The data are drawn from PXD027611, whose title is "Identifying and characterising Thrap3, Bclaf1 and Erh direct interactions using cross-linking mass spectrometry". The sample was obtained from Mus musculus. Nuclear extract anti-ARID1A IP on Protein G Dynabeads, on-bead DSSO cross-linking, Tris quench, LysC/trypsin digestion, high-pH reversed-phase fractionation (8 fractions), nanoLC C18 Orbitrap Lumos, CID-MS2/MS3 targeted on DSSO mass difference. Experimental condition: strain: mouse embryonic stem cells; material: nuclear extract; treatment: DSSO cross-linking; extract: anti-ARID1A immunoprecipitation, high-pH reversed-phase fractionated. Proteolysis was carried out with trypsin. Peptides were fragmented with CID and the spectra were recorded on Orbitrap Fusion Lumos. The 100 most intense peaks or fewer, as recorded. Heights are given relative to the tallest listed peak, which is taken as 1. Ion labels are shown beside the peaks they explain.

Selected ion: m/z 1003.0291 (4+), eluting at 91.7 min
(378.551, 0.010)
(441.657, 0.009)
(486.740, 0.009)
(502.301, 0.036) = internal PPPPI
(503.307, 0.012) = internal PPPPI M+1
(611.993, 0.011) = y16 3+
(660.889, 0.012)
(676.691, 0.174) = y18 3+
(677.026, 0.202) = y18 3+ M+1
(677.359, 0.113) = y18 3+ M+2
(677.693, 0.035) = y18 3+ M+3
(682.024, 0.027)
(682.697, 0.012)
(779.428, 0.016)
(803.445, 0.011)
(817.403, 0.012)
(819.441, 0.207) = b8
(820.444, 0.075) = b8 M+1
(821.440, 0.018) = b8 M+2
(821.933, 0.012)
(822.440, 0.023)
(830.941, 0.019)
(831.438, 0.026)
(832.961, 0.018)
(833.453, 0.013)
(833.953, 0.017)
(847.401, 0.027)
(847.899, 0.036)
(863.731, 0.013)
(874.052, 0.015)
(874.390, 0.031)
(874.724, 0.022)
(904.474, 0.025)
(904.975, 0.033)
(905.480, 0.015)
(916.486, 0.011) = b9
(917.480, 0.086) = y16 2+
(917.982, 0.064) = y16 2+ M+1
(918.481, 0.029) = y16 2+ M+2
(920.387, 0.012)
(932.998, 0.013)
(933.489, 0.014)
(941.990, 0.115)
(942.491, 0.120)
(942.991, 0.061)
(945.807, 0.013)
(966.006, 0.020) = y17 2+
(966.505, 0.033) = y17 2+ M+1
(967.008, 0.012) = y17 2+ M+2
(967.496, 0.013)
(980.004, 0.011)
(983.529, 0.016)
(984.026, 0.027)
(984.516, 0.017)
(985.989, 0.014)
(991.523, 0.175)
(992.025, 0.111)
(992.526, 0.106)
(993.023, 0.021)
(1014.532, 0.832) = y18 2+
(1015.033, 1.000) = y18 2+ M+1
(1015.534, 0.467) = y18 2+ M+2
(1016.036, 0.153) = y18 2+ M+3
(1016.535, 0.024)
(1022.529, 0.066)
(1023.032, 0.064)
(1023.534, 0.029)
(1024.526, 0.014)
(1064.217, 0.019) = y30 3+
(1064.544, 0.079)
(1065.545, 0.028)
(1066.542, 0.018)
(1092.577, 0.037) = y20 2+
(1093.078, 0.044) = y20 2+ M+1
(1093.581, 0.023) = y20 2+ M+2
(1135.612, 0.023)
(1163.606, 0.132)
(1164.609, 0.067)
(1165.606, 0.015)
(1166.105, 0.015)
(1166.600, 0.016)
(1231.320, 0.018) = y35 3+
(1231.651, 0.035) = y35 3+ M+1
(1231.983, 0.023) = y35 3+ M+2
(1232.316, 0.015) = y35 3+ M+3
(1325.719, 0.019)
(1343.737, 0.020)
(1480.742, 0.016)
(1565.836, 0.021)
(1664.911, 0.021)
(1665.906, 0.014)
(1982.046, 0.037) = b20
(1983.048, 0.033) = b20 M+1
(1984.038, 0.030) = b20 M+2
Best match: M[+15.9949]GLPPPPIPPPPPLSSSFGVPPPPPGIHYQHLMPPPPR
Chance of being right: 60%
Runners-up: other, 40%